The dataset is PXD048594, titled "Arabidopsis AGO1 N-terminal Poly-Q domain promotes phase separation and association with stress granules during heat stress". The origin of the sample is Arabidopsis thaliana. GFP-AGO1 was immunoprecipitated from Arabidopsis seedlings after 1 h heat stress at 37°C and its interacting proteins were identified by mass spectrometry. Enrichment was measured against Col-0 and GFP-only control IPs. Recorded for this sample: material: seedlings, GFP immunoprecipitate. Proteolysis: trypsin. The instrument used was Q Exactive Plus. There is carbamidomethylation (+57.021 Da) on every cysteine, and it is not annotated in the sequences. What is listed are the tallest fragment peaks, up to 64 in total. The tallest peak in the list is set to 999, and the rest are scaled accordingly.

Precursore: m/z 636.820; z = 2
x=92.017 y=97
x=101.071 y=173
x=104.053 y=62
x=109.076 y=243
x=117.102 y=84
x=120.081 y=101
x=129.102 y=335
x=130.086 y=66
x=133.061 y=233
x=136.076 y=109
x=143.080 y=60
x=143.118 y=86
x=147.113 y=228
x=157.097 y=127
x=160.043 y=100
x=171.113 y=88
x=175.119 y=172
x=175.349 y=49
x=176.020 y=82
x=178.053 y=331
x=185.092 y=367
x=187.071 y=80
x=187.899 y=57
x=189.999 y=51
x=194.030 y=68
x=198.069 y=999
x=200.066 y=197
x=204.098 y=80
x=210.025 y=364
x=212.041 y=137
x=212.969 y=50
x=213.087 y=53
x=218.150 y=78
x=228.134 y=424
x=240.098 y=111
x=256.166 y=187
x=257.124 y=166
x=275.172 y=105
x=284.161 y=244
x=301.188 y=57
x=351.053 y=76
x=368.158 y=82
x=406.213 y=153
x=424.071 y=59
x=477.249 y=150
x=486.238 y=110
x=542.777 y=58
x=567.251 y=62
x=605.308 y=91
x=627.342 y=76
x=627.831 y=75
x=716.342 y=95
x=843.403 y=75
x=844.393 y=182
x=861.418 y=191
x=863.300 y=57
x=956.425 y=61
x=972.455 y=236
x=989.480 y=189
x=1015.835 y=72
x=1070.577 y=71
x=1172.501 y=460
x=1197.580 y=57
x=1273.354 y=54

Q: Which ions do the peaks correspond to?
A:
ion	m/z
Imm-Q	101.071
Imm-M	104.053
y1-H2O	129.102
y1-NH3	130.086
y1	147.113
a2	157.097
b2	185.092
a3	256.166
y2	275.172
b3	284.161
y3	406.213
y4	477.249
y5	605.308
y6-NH3	716.342
y7-NH3	844.393
y7	861.418
y8-NH3	972.455
y8	989.480

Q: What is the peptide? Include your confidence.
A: (+42.01)-AAVQQQQAMQK (99%)

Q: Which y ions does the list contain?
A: y1, y2, y3, y4, y5, y7 and y8.

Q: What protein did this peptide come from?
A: (thale cress) hypothetical protein (At1g13690, A0A178WKP3), residues 2 to 12.